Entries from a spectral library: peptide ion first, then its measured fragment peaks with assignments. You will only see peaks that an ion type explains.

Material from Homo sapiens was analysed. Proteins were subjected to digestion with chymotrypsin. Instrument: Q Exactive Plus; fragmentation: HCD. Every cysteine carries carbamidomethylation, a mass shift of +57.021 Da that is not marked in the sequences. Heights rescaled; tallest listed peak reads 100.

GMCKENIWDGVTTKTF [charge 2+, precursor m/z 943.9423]
120.081 95 imm F
133.043 78 imm C(cam)
230.149 100 int TK
267.133 39 y2
289.133 66 int CK
331.197 55 int TTK
349.100 66 b3
395.227 58 y3
496.280 40 y4
588.230 25 b5-H2O
597.321 62 y5
606.237 54 b5
720.280 50 b6
753.414 53 y7
833.361 95 b7
849.907 28 y14²⁺
852.894 28 b15-NH3²⁺
861.399 44 b15²⁺
868.435 39 y8
934.933 36 precursor-H2O²⁺
1019.439 31 b8
1054.516 88 y9
1134.465 49 b9
1281.653 40 y11
1290.563 50 b11
1410.689 39 y12
Estimated probability: 99%

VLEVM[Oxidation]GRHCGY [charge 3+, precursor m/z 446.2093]
110.071 47 imm H
133.043 12 imm C(cam)
136.075 31 imm Y
182.081 26 y1
185.165 100 a2
213.160 24 b2
399.132 16 y3
416.679 15 y7-CH4SO²⁺
448.675 22 y7²⁺
466.212 29 y8-CH4SO²⁺
498.212 38 y8²⁺
530.734 34 y9-CH4SO²⁺
553.728 43 y9-H2O²⁺
562.732 43 y9²⁺
587.274 35 y10-CH4SO²⁺
619.274 41 y10²⁺
749.313 27 y6
832.349 38 y7-CH4SO
896.357 21 y7
931.411 19 y8-CH4SO
Estimated probability: 99%